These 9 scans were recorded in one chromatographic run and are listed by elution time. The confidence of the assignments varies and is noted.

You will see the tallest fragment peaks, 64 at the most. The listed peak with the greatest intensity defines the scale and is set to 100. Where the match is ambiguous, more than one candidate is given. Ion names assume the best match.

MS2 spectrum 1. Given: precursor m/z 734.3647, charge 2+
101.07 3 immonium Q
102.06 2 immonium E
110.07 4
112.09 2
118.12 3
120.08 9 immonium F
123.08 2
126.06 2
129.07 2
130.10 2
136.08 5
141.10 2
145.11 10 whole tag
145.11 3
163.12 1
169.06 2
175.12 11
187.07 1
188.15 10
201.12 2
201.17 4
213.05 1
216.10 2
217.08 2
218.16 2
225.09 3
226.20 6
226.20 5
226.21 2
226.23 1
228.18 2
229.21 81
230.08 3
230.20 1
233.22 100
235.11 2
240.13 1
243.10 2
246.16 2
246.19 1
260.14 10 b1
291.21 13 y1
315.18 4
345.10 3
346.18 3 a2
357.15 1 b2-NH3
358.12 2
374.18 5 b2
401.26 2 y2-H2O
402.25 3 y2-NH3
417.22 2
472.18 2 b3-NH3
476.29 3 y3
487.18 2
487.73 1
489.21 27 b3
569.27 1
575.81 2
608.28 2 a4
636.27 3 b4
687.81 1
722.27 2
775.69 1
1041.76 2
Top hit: (+144.10)-DNDFINEGQK(+144.10)
Chance of being right: 50%
Also possible: (+144.10)-DNDFLNEGQK(+144.10) (50%)
The sequence fits with Ile and with Leu.

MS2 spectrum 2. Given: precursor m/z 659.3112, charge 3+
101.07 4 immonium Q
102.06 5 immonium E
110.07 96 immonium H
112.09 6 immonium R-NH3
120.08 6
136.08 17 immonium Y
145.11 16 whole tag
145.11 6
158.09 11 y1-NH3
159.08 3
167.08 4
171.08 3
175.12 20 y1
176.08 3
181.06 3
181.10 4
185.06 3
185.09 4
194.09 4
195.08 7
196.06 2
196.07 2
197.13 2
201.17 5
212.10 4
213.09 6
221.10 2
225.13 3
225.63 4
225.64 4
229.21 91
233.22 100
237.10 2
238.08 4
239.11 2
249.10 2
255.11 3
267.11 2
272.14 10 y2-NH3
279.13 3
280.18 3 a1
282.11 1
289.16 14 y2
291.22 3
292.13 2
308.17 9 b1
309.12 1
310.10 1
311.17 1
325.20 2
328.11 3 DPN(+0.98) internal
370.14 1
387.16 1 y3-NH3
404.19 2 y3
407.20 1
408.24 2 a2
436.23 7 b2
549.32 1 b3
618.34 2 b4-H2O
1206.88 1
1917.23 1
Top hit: (+144.10)-YQLSIHETEDPN(+0.98)DNR
Chance of being right: 30%
Also possible: (+144.10)-YQLSIHETEDPNDNR isolated at M+1 (20%)
Either deamidation, or the instrument picked a heavier isotope.

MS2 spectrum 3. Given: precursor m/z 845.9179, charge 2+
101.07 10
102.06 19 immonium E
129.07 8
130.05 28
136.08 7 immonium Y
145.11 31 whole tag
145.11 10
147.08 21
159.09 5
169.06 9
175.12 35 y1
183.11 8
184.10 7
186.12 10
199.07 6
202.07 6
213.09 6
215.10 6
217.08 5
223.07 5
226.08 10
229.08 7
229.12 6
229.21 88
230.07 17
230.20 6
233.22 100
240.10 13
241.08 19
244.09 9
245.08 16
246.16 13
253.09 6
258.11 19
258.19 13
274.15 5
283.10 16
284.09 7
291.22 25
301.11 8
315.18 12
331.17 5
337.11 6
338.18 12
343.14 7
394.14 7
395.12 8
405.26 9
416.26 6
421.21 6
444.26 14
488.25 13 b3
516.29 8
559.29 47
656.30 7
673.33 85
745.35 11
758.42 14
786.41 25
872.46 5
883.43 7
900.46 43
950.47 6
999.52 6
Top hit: (+144.10)-VQ(+0.98)DEYSRRSYSR
Chance of being right: 30%
Also possible: n/a

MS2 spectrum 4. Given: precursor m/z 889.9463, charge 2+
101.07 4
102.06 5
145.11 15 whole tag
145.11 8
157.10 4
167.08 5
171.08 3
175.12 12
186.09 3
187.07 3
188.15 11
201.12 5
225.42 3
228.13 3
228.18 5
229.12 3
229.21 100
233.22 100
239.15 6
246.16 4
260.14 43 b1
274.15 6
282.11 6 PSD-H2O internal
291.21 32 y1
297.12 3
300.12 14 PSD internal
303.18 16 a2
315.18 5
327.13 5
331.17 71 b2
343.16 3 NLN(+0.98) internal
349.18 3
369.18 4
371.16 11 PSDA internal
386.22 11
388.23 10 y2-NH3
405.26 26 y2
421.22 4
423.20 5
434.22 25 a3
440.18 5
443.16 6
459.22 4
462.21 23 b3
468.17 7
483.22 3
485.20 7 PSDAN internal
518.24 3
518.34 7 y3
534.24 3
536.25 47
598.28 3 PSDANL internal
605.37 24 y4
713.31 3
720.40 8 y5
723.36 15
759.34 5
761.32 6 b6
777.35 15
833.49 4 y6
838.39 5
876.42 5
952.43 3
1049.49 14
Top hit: (+144.10)-DAMPSDANLN(+0.98)SINK(+144.10)
Chance of being right: 99%
Also possible: n/a
Matched intensity: 43%
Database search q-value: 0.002
Organism: Mus musculus

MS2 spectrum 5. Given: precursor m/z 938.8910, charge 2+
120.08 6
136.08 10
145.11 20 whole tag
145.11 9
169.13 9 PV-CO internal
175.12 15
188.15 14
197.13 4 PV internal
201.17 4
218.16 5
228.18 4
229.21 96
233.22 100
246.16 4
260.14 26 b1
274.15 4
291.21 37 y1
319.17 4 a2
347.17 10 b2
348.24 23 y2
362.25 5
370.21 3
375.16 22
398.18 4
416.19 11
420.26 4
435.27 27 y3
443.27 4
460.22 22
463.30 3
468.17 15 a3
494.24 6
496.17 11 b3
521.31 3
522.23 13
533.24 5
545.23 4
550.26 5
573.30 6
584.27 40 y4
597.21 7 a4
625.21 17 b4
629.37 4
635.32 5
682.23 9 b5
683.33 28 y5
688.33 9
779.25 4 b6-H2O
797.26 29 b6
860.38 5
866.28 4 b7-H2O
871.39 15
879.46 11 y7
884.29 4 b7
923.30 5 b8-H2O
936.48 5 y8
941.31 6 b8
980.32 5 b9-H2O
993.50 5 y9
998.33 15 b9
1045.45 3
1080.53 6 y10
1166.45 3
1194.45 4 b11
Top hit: (+144.10)-DSC(+45.99)Q(+0.98)GDSGGPVVC(+45.99)SGK(+144.10)
Chance of being right: 99%
Also possible: n/a
Matched intensity: 47%
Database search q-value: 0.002
Organism: Bos taurus

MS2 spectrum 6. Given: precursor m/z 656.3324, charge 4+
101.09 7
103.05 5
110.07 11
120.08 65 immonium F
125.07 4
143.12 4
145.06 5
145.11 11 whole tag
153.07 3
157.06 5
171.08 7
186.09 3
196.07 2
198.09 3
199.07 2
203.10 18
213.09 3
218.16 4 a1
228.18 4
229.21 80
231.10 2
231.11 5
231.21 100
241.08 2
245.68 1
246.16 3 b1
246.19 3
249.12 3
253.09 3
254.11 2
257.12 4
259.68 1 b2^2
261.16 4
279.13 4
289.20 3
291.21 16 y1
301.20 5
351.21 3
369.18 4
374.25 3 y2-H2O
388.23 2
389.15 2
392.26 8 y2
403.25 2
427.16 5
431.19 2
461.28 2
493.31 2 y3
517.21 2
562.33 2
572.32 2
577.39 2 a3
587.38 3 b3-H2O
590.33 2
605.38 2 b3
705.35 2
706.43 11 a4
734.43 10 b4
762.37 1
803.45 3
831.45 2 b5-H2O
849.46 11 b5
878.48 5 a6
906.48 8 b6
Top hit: (+144.10)-TK(+144.10)SEN(+0.98)GLEFTSSGSANTETTK(+144.10)
Chance of being right: 80%
Also possible: n/a

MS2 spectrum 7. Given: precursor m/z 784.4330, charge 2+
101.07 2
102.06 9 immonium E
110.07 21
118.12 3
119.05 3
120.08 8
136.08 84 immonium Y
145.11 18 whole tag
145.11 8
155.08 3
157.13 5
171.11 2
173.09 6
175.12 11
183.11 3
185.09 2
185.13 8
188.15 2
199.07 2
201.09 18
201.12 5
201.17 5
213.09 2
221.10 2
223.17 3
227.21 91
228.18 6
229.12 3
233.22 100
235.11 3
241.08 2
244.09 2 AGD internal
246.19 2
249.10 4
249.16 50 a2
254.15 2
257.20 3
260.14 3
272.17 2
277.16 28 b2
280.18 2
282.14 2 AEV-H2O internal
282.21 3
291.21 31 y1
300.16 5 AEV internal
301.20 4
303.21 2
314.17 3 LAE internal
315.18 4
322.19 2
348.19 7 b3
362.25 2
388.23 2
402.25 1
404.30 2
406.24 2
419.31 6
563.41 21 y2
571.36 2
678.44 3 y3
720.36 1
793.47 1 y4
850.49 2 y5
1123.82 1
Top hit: YLAEVAAGDDK(+144.10)K(+144.10)
Chance of being right: 99%
Also possible: n/a
Matched intensity: 41%
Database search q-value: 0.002
Organism: Mus musculus

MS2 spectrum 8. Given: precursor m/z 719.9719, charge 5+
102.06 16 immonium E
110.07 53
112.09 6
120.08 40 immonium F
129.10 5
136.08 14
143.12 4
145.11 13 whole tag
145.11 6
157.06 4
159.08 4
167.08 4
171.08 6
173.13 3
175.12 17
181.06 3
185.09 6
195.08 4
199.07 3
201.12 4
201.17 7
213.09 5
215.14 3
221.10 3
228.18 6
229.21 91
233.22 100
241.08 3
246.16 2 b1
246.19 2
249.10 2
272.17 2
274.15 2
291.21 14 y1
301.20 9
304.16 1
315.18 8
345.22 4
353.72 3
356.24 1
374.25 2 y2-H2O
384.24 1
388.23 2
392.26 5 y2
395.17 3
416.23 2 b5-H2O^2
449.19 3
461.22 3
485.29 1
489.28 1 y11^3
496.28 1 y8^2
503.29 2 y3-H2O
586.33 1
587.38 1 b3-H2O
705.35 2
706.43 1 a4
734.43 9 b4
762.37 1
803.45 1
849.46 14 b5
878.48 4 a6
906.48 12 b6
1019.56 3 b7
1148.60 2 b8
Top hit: (+144.10)-TK(+144.10)SEN(+0.98)GLEFTSSGSANTETTK(+144.10)VNGSLETK(+144.10) isolated at M+1
Chance of being right: 75%
Also possible: n/a

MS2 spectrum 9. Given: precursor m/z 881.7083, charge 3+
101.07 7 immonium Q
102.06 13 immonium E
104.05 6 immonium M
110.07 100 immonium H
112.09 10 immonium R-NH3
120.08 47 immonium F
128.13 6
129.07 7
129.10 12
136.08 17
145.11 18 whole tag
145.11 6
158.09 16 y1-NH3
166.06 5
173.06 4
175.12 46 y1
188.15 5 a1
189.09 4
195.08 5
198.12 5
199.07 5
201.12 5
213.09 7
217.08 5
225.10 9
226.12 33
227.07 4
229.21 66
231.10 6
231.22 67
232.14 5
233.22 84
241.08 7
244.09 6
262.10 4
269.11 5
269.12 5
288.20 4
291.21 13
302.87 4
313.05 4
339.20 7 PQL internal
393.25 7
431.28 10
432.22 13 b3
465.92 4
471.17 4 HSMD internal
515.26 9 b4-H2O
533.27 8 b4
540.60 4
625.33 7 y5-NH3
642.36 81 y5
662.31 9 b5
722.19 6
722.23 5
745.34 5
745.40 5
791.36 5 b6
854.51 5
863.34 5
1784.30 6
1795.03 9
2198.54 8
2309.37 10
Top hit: (+144.10)-ASETEEN(+0.98)GSDSFMHSMDPQLER isolated at M+1
Chance of being right: 70%
Also possible: n/a

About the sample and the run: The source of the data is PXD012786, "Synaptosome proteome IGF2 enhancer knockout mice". The specimen is from Mus musculus. An enhancer in the IGF2 locus found hypomethylated in neurons of people with major psychosis was deleted in mice to test its role in dopamine function. Striatal synaptosomes from wild-type and Igf2 enhancer knockout mice (two pools of three mice per genotype) were compared by iTRAQ 4-plex quantitative proteomics. Sample conditions: strain: 129S1 background; material: striatal synaptosomes; itraq channels: wild type and Igf2 enhancer knockout striatum pools. Protein digestion was performed with trypsin. The instrument was Q Exactive.